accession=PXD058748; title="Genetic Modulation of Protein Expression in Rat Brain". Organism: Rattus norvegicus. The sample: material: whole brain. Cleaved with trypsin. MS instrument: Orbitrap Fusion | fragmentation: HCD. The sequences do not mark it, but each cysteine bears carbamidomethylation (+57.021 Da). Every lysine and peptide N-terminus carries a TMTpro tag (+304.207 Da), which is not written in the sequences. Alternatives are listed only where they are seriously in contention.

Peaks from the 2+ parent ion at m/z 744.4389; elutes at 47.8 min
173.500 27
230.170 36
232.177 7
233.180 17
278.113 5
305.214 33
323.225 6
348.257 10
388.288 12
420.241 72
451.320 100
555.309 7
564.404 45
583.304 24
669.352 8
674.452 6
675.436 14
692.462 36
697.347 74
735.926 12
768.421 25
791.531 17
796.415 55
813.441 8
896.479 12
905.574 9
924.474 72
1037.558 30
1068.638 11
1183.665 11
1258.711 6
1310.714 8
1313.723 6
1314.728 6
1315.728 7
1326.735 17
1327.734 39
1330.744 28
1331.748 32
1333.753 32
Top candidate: DYNVQIK, confident
Modified residues: only the fixed ones
Chemical formula: C55[13C]14H112N12[15N]4O19
Monoisotopic mass: 1486.8641 Da
Precursor error: -0.6 ppm
Intensity explained: 68%
Bond coverage: 6 of 6
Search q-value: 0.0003
Protein: Vigilin (Hdlbp, Q9Z1A6)
Taxon: Rattus norvegicus
Peak labels: 451.320 (y1); 697.347 (b3); 420.241 (b1); 924.474 (b5); 796.415 (b4); 564.404 (y2); 692.462 (y3); 305.214 (intact tag); 1037.558 (b6); 768.421 (a4); 583.304 (b2); 791.531 (y4); 675.436 (y3-17); 896.479 (a5); 735.926 (prec-17(2+)); 1068.638 (y6); 905.574 (y5); 669.352 (a3); 555.309 (a2); 674.452 (y3-18); 278.113 (int. YN)